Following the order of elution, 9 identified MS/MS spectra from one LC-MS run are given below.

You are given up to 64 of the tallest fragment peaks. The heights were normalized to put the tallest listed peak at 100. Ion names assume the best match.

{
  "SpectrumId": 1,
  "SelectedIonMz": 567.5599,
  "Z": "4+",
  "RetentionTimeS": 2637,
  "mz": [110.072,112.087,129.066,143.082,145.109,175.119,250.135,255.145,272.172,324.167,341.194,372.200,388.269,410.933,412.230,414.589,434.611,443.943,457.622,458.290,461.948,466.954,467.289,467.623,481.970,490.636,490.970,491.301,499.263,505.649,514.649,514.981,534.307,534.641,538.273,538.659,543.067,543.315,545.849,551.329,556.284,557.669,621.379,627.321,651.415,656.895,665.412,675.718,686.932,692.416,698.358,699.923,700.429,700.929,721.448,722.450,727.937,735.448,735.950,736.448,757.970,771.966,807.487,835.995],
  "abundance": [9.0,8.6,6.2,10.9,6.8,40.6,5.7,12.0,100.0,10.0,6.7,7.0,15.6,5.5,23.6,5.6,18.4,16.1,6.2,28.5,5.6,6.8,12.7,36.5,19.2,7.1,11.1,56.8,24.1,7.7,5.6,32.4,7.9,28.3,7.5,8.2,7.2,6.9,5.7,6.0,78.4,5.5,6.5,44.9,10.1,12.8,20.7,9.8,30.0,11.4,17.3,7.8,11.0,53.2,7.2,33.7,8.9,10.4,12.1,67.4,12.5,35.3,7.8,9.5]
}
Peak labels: 175.119 y1+ +R | 272.172 y2+ +P | 545.849 b6++ | 665.412 b9++ +PAA | 443.943 b9+++ | 700.929 b10++ +A | 467.623 b10+++ | 736.448 b11++ +A | 491.301 b11+++ | 771.966 b12++ +A | 514.981 b12+++ | 807.487 b13++ +A | 538.659 b13+++ | 835.995 b14++ +G | 557.669 b14+++ | 255.145 y2-NH3+ | 341.194 y3-H3PO4+ | 412.230 y4-H3PO4+ | 499.263 y5-H3PO4+ | 250.135 y5-H3PO4++ | 556.284 y6-H3PO4+ | 627.321 y7-H3PO4+ | 698.358 y8-H3PO4+ | 621.379 b8-NH3++ | 656.895 b9-NH3++ | 692.416 b10-NH3++ | 727.937 b11-NH3++ | 543.067 prec-H3PO4++++ | 129.066 internal AG | 143.082 internal AA | 112.087 R-NH3 immonium | 145.109 intact tag | 543.315 prec-H3PO4++++ M+1
Possible identities: {"(itraq4)-K(itraq4)GMGK(itraq4)RPAAAAAAGSAS(ph)PR": "99%"}
Calculated mass: 2266.2095 Da
Protein match: ATPase WRNIP1 (Wrnip1, Q91XU0)
Protein positions: 137-155
Protein's organism: Mus musculus

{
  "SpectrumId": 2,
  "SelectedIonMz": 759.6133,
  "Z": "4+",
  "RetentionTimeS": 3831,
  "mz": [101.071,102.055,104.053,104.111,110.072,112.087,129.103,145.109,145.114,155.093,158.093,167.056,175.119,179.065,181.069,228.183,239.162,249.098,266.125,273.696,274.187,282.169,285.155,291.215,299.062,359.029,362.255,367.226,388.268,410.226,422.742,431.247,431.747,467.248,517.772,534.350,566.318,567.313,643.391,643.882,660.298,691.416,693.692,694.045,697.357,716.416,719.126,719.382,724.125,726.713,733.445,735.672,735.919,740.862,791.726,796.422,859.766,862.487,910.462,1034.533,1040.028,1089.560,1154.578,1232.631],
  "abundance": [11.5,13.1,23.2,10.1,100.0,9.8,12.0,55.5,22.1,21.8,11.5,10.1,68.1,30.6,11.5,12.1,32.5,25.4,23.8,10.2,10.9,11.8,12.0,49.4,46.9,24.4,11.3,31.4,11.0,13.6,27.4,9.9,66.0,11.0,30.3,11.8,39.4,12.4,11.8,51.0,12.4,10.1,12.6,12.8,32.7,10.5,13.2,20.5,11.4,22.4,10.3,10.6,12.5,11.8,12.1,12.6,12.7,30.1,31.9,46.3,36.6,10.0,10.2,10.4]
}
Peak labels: 175.119 y1+ +R | 534.350 y3+ +SK(itraq4) | 733.445 y5+ +AQ | 367.226 y5++ | 862.487 y6+ +E | 431.747 y6++ | 1034.533 y8+ +GD | 517.772 y8++ | 282.169 b1+ +(itraq4)-H | 410.226 b2+ +Q | 467.248 b3+ +G | 566.318 b4+ +V | 697.357 b5+ +M | 796.422 b6+ +V | 158.093 y1-NH3+ | 716.416 y5-NH3+ | 422.742 y6-H2O++ | 740.862 y12-H3PO4++ | 285.155 internal QGV | 101.071 Q immonium | 102.055 E immonium | 104.053 M immonium | 110.072 H immonium | 112.087 R-NH3 immonium | 145.109 intact tag
Possible identities: {"(itraq4)-HQGVMVGM(ox)GQK(itraq4)DS(ph)YVGDEAQSK(itraq4)R": "95%"}
Calculated mass: 3034.4367 Da

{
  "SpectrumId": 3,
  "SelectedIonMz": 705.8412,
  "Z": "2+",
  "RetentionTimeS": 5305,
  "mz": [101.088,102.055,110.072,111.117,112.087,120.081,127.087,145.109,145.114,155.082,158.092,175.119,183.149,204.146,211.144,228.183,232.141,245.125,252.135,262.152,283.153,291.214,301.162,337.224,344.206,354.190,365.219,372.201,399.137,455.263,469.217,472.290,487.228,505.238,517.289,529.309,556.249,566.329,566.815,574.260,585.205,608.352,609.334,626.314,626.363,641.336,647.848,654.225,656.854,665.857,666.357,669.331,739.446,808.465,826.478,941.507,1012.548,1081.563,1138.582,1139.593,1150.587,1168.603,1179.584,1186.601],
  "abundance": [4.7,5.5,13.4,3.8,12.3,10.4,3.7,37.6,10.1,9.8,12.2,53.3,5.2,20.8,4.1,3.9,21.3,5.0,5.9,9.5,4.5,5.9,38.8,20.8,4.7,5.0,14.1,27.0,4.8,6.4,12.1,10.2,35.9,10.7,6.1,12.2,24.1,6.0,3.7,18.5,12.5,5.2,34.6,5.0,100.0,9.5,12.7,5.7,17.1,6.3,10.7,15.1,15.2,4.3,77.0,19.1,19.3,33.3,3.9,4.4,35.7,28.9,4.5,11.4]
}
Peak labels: 175.119 y1+ +R | 262.152 y2+ +S | 472.290 y4+ +PI | 529.309 y5+ +G | 626.363 y6+ +P | 739.446 y7+ +L | 826.478 y8+ +S | 941.507 y9+ +D | 1012.548 y10+ +A | 232.141 b1+ +(itraq4)-S | 399.137 b2+ +S(ph) | 585.205 b4+ +AD | 158.092 y1-NH3+ | 245.125 y2-NH3+ | 455.263 y4-NH3+ | 608.352 y6-H2O+ | 609.334 y6-NH3+ | 808.465 y8-H2O+ | 1081.563 y11-H3PO4+ | 301.162 b2-H3PO4+ | 372.201 b3-H3PO4+ | 487.228 b4-H3PO4+ | 574.260 b5-H3PO4+ | 654.225 b5-H2O+ | 1138.582 b11-H3PO4+ | 204.146 a1+ | 656.854 prec-H3PO4++ | 127.087 internal PG-CO | 155.082 internal PG | 183.149 internal LP-CO | 211.144 internal LP | 252.135 internal PGP | 365.219 internal LPGP | 112.087 R-NH3 immonium | 145.109 intact tag | 1139.593 b11-H3PO4+ M+1
Possible identities: {"(itraq4)-SS(ph)ADSLPGPISR": "99%"}
Calculated mass: 1409.6674 Da
Protein match: Nuclear receptor coactivator 5 (Ncoa5, Q91W39)
Protein positions: 377-388
Protein's organism: Mus musculus

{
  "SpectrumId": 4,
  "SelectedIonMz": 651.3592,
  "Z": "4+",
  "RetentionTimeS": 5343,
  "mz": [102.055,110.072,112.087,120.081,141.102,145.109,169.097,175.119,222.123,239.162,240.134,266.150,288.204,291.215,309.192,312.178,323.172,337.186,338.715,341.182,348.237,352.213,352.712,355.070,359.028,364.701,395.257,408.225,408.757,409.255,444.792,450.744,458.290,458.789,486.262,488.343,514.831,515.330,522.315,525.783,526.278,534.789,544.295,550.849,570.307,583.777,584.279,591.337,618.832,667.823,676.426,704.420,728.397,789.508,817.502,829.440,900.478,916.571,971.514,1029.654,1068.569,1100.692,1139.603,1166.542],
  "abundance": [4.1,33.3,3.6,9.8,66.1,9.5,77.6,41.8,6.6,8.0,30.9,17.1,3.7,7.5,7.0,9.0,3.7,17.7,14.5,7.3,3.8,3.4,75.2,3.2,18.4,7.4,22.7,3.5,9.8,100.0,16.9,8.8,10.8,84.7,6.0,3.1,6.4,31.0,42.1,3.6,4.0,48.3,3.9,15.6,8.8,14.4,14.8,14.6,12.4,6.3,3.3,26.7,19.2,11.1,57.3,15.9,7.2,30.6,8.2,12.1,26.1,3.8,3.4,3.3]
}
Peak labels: 175.119 y1+ +R | 312.178 y2+ +H | 522.315 y4+ +PL | 1166.542 y10+ | 583.777 y10++ | 667.823 y12++ +PA | 488.343 b2+ +(itraq4)-AK(itraq4) | 704.420 b4+ +SE | 352.712 b4++ | 817.502 b5+ +L | 409.255 b5++ | 916.571 b6+ +V | 458.789 b6++ | 1029.654 b7+ +L | 515.330 b7++ | 1100.692 b8+ +A | 550.849 b8++ | 591.337 y5-H3PO4+ | 728.397 y6-H3PO4+ | 364.701 y6-H3PO4++ | 829.440 y7-H3PO4+ | 900.478 y8-H3PO4+ | 450.744 y8-H3PO4++ | 971.514 y9-H3PO4+ | 486.262 y9-H3PO4++ | 1068.569 y10-H3PO4+ | 534.789 y10-H3PO4++ | 1139.603 y11-H3PO4+ | 570.307 y11-H3PO4++ | 618.832 y12-H3PO4++ | 676.426 a4+ | 789.508 a5+ | 141.102 internal AP-CO | 169.097 internal AP | 240.134 internal APA | 266.150 internal PAP | 337.186 internal APAP | 341.182 internal PAAT | 408.225 internal PAPAA | 102.055 E immonium | 110.072 H immonium | 112.087 R-NH3 immonium | 145.109 intact tag | 584.279 y10++ M+1
Possible identities: {"(itraq4)-AK(itraq4)SELVLAPAPAPAATHS(ph)PLHR": "99%"}
Calculated mass: 2601.4036 Da
Protein match: Sphingosine kinase 2 (Sphk2, Q9JIA7)
Protein positions: 362-383
Protein's organism: Mus musculus

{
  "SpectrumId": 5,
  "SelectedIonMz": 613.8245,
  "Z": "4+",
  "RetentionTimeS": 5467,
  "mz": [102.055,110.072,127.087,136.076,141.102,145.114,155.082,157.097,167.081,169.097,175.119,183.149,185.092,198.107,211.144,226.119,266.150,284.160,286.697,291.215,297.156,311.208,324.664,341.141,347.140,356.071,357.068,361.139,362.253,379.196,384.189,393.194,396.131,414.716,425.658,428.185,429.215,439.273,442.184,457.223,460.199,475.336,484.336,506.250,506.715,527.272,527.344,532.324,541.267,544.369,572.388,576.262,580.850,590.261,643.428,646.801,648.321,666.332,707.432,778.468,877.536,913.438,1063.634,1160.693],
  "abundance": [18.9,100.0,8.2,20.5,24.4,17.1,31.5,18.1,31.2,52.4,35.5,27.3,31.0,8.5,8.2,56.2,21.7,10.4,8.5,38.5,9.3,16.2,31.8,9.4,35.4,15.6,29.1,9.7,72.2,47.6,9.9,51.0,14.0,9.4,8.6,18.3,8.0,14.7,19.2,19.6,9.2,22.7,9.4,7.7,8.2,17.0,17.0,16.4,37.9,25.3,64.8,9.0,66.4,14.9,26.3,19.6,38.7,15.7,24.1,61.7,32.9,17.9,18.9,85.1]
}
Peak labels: 175.119 y1+ +R | 544.369 y3+ +PK(itraq4) | 707.432 y4+ +Y | 778.468 y5+ +A | 877.536 y6+ +V | 439.273 y6++ | 1063.634 y8+ +SV | 532.324 y8++ | 1160.693 y9+ +P | 580.850 y9++ | 442.184 b5++ | 590.261 b9++ | 646.801 b10++ +I | 527.344 y3-NH3+ | 648.321 b4-H3PO4+ | 324.664 b4-H3PO4++ | 393.194 b5-H3PO4++ | 913.438 b7-H3PO4+ | 457.223 b7-H3PO4++ | 541.267 b9-H3PO4++ | 127.087 internal GP-CO | 141.102 internal PA-CO | 155.082 internal GP | 157.097 internal PS-CO | 167.081 internal PS-H2O | 169.097 internal PA | 183.149 internal IP-CO | 185.092 internal PS | 211.144 internal IP | 226.119 internal AGP | 266.150 internal PSV-H2O | 284.160 internal PSV | 297.156 internal AGPA | 110.072 H immonium | 136.076 Y immonium
Possible identities: {"(itraq4)-RYS(ph)DHAGPAIPSVVAYPK(itraq4)R": "99%"}
Calculated mass: 2451.2668 Da
Protein match: MAP/microtubule affinity-regulating kinase 3 (Mark3, Q03141)
Protein positions: 417-435
Protein's organism: Mus musculus

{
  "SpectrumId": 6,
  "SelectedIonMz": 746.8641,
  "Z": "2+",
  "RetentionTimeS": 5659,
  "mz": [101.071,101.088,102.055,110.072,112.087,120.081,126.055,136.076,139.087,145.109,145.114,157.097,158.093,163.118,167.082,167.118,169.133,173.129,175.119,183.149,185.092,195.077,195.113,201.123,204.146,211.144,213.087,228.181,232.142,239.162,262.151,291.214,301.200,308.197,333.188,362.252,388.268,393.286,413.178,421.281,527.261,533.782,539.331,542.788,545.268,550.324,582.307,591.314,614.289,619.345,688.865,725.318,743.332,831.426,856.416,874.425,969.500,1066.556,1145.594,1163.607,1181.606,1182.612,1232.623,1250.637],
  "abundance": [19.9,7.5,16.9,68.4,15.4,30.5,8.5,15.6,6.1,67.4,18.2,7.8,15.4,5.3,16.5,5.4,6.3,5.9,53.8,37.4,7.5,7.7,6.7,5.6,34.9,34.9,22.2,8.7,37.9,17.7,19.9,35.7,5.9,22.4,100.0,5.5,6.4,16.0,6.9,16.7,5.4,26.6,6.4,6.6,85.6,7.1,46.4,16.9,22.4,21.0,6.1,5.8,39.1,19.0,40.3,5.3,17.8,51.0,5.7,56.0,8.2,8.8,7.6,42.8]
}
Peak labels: 175.119 y1+ +R | 262.151 y2+ +S | 333.188 y3+ +A | 545.268 y5+ +PD | 232.142 b1+ +(itraq4)-S | 539.331 b4+ +PPL | 158.093 y1-NH3+ | 527.261 y5-H2O+ | 614.289 y6-H3PO4+ | 743.332 y7-H3PO4+ | 856.416 y8-H3PO4+ | 969.500 y9-H3PO4+ | 1066.556 y10-H3PO4+ | 533.782 y10-H3PO4++ | 1163.607 y11-H3PO4+ | 582.307 y11-H3PO4++ | 204.146 a1+ | 301.200 a2+ | 167.118 internal PP-CO | 183.149 internal PL-CO | 185.092 internal PD-CO | 195.113 internal PP | 211.144 internal PL | 213.087 internal PD | 308.197 internal PPL | 421.281 internal PPLL | 550.324 internal PPLLE | 102.055 E immonium | 112.087 R-NH3 immonium | 145.109 intact tag
Possible identities: {"(itraq4)-SPPLLES(ph)PDASR": "99%"}
Calculated mass: 1491.7092 Da
Protein match: Sorting nexin-17 (Snx17, Q8BVL3)
Protein positions: 415-426
Protein's organism: Mus musculus

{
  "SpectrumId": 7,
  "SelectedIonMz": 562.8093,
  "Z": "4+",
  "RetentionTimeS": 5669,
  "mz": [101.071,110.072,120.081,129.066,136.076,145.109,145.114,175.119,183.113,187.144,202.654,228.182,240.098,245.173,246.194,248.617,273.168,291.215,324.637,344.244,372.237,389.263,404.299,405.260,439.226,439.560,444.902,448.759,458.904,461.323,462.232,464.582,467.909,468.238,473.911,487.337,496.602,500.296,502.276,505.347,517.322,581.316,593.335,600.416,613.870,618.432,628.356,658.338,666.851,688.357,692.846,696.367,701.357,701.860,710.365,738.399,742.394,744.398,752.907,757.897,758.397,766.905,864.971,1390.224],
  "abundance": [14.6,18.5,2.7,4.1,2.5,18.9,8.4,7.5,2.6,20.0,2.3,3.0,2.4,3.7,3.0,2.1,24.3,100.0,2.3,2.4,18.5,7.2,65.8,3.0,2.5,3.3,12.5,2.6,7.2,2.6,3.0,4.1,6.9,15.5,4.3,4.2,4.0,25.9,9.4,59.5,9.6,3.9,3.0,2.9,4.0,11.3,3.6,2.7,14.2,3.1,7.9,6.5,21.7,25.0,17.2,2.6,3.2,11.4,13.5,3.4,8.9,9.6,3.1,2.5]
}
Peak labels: 291.215 y1+ +K(itraq4) | 404.299 y2+ +L | 202.654 y2++ | 505.347 y3+ +T | 618.432 y4+ +L | 613.870 y9++ | 273.168 b1+ +(itraq4)-Q | 372.237 b2+ +V | 500.296 b3+ +Q | 628.356 b4+ +Q | 742.394 b5+ +N | 487.337 y3-H2O+ | 600.416 y4-H2O+ | 666.851 b10-H3PO4++ | 710.365 b11-H3PO4++ | 766.905 b12-H3PO4++ | 245.173 a1+ | 344.244 a2+ | 101.071 Q immonium | 110.072 H immonium | 145.109 intact tag
Possible identities: {"(itraq4)-QVQQNS(ph)LHRDSLLTLK(itraq4)": "95%"}
Calculated mass: 2247.1980 Da
Protein match: Intersectin-1 (Itsn1, Q9Z0R4)
Protein positions: 553-568
Protein's organism: Mus musculus

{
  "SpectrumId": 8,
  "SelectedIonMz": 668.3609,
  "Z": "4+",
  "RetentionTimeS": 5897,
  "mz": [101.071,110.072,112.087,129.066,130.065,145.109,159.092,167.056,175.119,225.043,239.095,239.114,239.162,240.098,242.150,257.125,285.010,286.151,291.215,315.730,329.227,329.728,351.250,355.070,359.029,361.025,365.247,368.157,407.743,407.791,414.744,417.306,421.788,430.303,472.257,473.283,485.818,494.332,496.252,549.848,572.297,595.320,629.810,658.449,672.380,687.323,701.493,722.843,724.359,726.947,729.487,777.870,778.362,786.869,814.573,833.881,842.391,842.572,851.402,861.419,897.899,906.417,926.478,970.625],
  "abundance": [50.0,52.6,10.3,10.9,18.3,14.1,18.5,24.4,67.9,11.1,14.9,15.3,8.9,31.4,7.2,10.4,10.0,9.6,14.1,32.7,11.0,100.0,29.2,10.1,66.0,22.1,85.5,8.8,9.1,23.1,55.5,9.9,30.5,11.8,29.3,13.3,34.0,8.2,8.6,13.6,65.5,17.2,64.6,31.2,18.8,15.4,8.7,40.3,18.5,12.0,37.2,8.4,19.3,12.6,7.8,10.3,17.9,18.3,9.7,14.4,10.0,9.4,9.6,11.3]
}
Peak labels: 175.119 y1+ +R | 473.283 y4+ +GLQ | 672.380 y6+ +AQ | 414.744 y7++ +R | 472.257 y8++ +D | 572.297 y10++ +AE | 629.810 y11++ +D | 687.323 y12++ +D | 722.843 y13++ +A | 786.869 y14++ +Q | 417.306 b1+ +(itraq4)-K(itraq4) | 658.449 b3+ +IQ | 329.728 b3++ | 729.487 b4+ +A | 365.247 b4++ | 842.572 b5+ +L | 421.788 b5++ | 970.625 b6+ +Q | 485.818 b6++ | 549.848 b7++ +Q | 286.151 y2-NH3+ | 926.478 y8-NH3+ | 777.870 y14-H2O++ | 778.362 y14-NH3++ | 842.391 y15-NH3++ | 906.417 y16-NH3++ | 701.493 a4+ | 814.573 a5+ | 242.150 internal IQ | 257.125 internal QQ | 101.071 Q immonium | 112.087 R-NH3 immonium | 145.109 intact tag
Possible identities: {"(itraq4)-K(itraq4)IQALQQQADDAEDRAQGLQR": "99%"}
Calculated mass: 2669.4089 Da
Protein match: Tropomyosin alpha-4 chain (Tpm4, Q6IRU2)
Protein positions: 13-33
Protein's organism: Mus musculus

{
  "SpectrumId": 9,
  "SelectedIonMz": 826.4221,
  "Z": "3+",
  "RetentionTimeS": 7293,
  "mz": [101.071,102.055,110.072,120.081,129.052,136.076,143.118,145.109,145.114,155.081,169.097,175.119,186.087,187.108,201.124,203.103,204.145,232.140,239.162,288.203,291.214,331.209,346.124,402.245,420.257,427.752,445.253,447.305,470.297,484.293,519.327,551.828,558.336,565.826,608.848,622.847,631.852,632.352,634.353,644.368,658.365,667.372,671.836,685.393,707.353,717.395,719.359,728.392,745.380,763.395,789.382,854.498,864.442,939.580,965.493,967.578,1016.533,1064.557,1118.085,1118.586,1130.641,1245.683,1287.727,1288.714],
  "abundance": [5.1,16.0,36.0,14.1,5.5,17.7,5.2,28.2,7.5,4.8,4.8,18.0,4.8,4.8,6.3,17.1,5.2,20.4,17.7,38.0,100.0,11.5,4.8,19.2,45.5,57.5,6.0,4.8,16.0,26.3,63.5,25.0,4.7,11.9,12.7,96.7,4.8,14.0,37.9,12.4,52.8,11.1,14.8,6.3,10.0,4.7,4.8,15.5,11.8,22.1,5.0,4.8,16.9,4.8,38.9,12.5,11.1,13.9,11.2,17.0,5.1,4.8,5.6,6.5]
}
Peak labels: 291.214 y1+ +K(itraq4) | 420.257 y2+ +E | 519.327 y3+ +V | 634.353 y4+ +D | 763.395 y5+ +E | 864.442 y6+ +T | 965.493 y7+ +T | 1064.557 y8+ +V | 232.140 b1+ +(itraq4)-S | 331.209 b2+ +V | 445.253 b4+ +GG | 558.336 b5+ +I | 671.836 b11++ | 707.353 b12++ +A | 402.245 y2-H2O+ | 745.380 y5-H2O+ | 854.498 b8-H3PO4+ | 427.752 b8-H3PO4++ | 967.578 b9-H3PO4+ | 484.293 b9-H3PO4++ | 1130.641 b10-H3PO4+ | 565.826 b10-H3PO4++ | 622.847 b11-H3PO4++ | 658.365 b12-H3PO4++ | 204.145 a1+ | 186.087 internal NA | 201.124 internal VT | 203.103 internal TT | 346.124 internal TED | 102.055 E immonium | 136.076 Y immonium | 145.109 intact tag
Possible identities: {"(itraq4)-SVGGIRAS(ph)LYNAVTTEDVEK(itraq4)": "99%"}
Calculated mass: 2476.2454 Da
Protein match: Phosphoserine aminotransferase (Psat1, Q99K85)
Protein positions: 337-356
Protein's organism: Mus musculus

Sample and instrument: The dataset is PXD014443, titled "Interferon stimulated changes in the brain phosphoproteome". Taxon: Mus musculus. Experimental condition: material: primary astrocytes; extract: singly phosphorylated peptides; fraction: 2. Protease used: trypsin. The mass spectrometer used for acquisition was Q Exactive.